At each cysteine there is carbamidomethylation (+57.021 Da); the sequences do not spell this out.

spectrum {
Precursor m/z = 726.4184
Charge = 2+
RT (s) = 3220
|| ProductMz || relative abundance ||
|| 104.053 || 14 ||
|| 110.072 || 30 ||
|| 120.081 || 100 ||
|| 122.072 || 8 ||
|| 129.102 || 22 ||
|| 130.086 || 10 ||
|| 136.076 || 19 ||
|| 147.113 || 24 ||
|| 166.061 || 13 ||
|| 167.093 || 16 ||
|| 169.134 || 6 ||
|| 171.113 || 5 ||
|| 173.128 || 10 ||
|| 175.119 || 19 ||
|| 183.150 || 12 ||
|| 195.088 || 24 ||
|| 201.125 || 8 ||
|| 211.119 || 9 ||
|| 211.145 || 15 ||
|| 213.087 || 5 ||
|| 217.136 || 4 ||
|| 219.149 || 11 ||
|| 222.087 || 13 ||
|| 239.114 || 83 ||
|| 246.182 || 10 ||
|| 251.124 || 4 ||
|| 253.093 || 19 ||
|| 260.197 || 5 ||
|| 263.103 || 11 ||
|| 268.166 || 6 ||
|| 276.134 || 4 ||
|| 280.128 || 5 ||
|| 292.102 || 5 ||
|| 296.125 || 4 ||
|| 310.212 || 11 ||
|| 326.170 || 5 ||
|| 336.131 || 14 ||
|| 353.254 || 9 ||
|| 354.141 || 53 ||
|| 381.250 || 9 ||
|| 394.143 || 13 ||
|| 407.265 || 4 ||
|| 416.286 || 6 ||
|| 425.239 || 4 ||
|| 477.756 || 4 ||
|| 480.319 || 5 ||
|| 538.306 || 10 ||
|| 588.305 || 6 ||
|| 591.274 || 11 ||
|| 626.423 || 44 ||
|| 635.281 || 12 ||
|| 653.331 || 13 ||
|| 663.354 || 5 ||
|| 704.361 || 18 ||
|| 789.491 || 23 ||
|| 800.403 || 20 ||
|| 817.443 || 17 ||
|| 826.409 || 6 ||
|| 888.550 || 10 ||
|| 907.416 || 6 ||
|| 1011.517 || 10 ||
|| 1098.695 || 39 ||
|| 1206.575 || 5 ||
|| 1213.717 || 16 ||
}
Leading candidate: THDPIVYPLGIVK, probability 99%
Mods: none
Formula: C69H110N16O18
Precursor error: +2.6 ppm
Intensity explained: 54%
Stretches of unproven order: T1-H2, P4-I5, P8-L9, G10-I11
Explained peaks: 147.113 -> y1; 246.182 -> y2; 416.286 -> y4; 626.423 -> y6; 789.491 -> y7; 888.550 -> y8; 1098.695 -> y10; 1213.717 -> y11; 239.114 -> b2; 354.141 -> b3; 663.354 -> b6; 826.409 -> b7; 129.102 -> y1-H2O; 130.086 -> y1-NH3; 336.131 -> b3-H2O; 211.119 -> a2; 171.113 -> int(LG); 183.150 -> int(PI-CO); 211.145 -> int(PI); 213.087 -> int(DP); 253.093 -> int(HD); 268.166 -> int(PLG); 310.212 -> int(PIV); 326.170 -> int(DPI); 381.250 -> int(PLGI); 425.239 -> int(DPIV); 480.319 -> int(PLGIV); 110.072 -> imm(H); 136.076 -> imm(Y)

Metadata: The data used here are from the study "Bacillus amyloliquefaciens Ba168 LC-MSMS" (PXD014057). The sample originates from Bacillus amyloliquefaciens. Culture supernatant proteins precipitated with ammonium sulfate, FASP digestion with trypsin, C18 desalting; nanoLC-MS/MS on C18 (60 min gradient) with Q Exactive, positive mode, data-dependent top10 HCD. Sample details: strain: Ba168 (CGMCC 6462); material: culture supernatant proteins; medium: inorganic nitrogen medium (glucose, ammonium sulfate); time: 72 h; extract: ammonium sulfate precipitate, tryptic digest. Protein digestion was performed with trypsin. The peptides were measured on Q Exactive.